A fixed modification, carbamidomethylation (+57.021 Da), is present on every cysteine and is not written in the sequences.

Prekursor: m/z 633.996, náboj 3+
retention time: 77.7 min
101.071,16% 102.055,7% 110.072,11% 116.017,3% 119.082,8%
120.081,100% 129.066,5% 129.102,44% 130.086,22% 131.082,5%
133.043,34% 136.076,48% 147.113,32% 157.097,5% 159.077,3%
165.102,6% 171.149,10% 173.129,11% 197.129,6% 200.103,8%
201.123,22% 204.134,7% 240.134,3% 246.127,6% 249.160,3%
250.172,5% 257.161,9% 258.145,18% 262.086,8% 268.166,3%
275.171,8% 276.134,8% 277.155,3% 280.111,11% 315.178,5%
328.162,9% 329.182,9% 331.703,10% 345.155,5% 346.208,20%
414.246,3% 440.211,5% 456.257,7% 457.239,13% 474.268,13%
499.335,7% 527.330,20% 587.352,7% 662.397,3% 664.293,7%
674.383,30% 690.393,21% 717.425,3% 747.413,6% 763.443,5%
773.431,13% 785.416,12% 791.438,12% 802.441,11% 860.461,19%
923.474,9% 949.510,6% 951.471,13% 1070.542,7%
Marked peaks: y1 147.113, y2 275.171, y3 346.208, y4 474.268, y5 587.352, y6 674.383, y7 802.441, y8 949.510, b2 159.077, b3 315.178, b4 414.246, b5 527.330, b6 690.393, b7 791.438, b8 951.471, y1-H2O 129.102, y1-NH3 130.086, y2-H2O 257.161, y2-NH3 258.145, y3-NH3 329.182, y4-H2O 456.257, y4-NH3 457.239, y7-NH3 785.416, b7-H2O 773.431, a2 131.082, a5 499.335, a6 662.397, a7 763.443, a8 923.474, SI-CO internal 173.129, QA internal 200.103, SI internal 201.123, LY-CO internal 249.160, TC internal 262.086, FQ internal 276.134, LY internal 277.155, QAQ internal 328.162, immonium Q 101.071, immonium F 120.081, immonium C(cam) 133.043, immonium Y 136.076
Leading candidate: TGRVLYTCFQSIQAQK
Match confidence: very high
Not ruled out: none in contention
Mods: only the fixed ones
Explained intensity: 81%
Bond coverage: 14 of 15
Protein: Lys-63-specific deubiquitinase BRCC36 (Brcc3, P46737)
Taxon: Mus musculus

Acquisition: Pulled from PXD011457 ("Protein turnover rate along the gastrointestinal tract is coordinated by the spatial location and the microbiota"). Organism(s): Mus musculus. Enzyme used for proteolysis: trypsin. Tandem mass spectra were obtained by HCD.